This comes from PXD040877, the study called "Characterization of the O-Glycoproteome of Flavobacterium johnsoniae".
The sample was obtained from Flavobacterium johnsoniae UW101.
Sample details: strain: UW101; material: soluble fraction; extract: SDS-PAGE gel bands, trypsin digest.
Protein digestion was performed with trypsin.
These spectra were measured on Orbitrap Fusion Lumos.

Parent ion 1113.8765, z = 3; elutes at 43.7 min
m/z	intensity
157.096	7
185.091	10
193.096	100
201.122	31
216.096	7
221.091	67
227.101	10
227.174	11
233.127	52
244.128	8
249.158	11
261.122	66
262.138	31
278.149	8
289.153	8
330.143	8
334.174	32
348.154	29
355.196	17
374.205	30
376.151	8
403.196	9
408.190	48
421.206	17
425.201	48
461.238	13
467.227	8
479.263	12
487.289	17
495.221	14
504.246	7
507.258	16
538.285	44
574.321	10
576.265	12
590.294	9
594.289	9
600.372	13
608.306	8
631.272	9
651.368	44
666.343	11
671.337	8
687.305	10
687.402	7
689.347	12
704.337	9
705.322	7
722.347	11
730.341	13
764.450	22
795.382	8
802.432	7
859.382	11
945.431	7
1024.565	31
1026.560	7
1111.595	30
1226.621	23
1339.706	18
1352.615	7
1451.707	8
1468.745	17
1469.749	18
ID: GYLSPYFVTNPEKM[Oxidation]EVELDSPYILLYDK (90%)
Precursor error: -6.9 ppm
Intensity explained: 83%
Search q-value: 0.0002
Protein's organism: Flavobacterium johnsoniae
Order taken from the database: G1-Y2, P5-V16, P21-Y22, D27-K28
Peak identities:
a2	193.096
b2	221.091
PY internal	261.122
PY-CO internal	233.127
PYF internal	408.190
y3	425.201
y5	651.368
y4	538.285
b3	334.174
LS internal	201.122
y2	262.138
y8	1024.565
y9	1111.595
PYI internal	374.205
SPY internal	348.154
y10	1226.621
y6	764.450
y12 isotope	1469.749
y11	1339.706
PEK internal	355.196
y12	1468.745
b4	421.206
PYIL internal	487.289
PYFV internal	507.258
SPYF internal	495.221
PEKM[Oxidation]EV internal	730.341
PYILL internal	600.372
YLSP internal	461.238
IL internal	227.174
PYFVTN internal	722.347
PE internal	227.101
SP internal	185.091
PEKM[Oxidation]E internal	631.272
b4-H2O	403.196
y2-H2O	244.128
SPY-H2O internal	330.143
M[Oxidation]EV internal	376.151
PYFVT internal	608.306
KM[Oxidation]EV internal	504.246
SP-CO internal	157.096
TN internal	216.096